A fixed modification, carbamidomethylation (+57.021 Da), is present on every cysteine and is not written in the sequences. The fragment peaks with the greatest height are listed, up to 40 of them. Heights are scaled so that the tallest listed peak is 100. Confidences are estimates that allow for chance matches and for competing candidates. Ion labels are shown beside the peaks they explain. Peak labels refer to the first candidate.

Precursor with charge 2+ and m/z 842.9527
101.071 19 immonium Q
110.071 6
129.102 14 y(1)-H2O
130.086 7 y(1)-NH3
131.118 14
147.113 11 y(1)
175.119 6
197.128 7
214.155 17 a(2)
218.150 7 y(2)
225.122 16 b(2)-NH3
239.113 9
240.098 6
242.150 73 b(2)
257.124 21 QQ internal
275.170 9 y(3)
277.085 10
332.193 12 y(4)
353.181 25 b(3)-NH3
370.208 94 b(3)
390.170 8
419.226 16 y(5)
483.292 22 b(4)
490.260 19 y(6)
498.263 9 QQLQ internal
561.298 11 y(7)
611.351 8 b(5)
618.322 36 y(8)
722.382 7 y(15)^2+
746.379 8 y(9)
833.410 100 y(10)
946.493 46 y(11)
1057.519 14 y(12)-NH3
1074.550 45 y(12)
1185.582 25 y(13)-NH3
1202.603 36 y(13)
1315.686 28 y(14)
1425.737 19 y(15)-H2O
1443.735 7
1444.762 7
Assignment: IQQLQQISQGAASGGAK (confidence 99%)
Modified residues: none
Chemical formula: C70H121N23O25
Monoisotopic mass: 1683.8904 Da
Explained intensity: 91%
Backbone bonds with an ion: 15 of 16
Source protein: Cytoplasmic dynein 1 heavy chain 1 (dync1h1, Q2LEK1)
Taxon: Danio rerio

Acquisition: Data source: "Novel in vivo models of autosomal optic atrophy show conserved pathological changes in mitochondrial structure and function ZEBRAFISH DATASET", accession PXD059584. The analysed material came from Danio rerio. The sample: material: larval heads. Protein cleavage by trypsin. Instrument of acquisition: Q Exactive. Fragment m/z values are singly charged equivalents where a charge could be assigned, and as recorded otherwise.